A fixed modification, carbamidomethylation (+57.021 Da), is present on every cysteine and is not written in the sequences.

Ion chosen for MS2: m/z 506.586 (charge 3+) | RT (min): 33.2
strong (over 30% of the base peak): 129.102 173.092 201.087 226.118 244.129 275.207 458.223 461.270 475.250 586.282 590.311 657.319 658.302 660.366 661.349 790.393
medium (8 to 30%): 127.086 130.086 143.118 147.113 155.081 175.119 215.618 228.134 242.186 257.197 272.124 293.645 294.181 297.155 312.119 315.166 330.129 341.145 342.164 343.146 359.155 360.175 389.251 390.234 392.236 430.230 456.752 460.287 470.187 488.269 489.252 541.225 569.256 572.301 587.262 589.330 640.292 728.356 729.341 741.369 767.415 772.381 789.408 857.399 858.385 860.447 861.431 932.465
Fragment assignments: 147.113 y1 +K, 275.207 y2 +K, 390.234 y3 +N(+0.98), 461.270 y4 +A, 590.311 y5 +E, 661.349 y6 +A, 790.393 y7 +E, 861.431 y8 +A, 932.465 y9 +A, 244.129 b2 +KD, 359.155 b3 +D, 458.223 b4 +V, 586.282 b5 +Q, 293.645 b5^2, 657.319 b6 +A, 728.356 b7 +A, 857.399 b8 +E, 129.102 y1-18, 130.086 y1-17, 257.197 y2-18, 572.301 y5-18, 772.381 y7-18, 226.118 b2-18, 341.145 b3-18, 569.256 b5-17, 640.292 b6-17, 430.230 a4, 173.092 AE-28 internal, 201.087 AE internal, 228.134 VQ internal, 272.124 AAE internal, 315.166 AN(+0.98)K internal, 330.129 DDV internal
Likeliest peptide: KDDVQAAEAEAN(+0.98)KK
Chance of being right: 0.99
Next best: none
Elemental formula: C62H104N18O26
Intensity explained: 63%
Backbone bonds with an ion: 12 of 13
Source protein: Neuromodulin (GAP43, P17677)
Location: 56-69
Protein's organism: Homo sapiens
Order not fixed by the main ion series: K1-D2

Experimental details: The sample comes from Homo sapiens. Conditions of this sample: clinical group: histologically normal; time: fetal; material: brain; extract: basic reversed-phase peptide fractionation; method: basic reversed-phase fractionation, LTQ Orbitrap Elite; fraction: 22. Digestion was done with trypsin. Fragmentation method: HCD.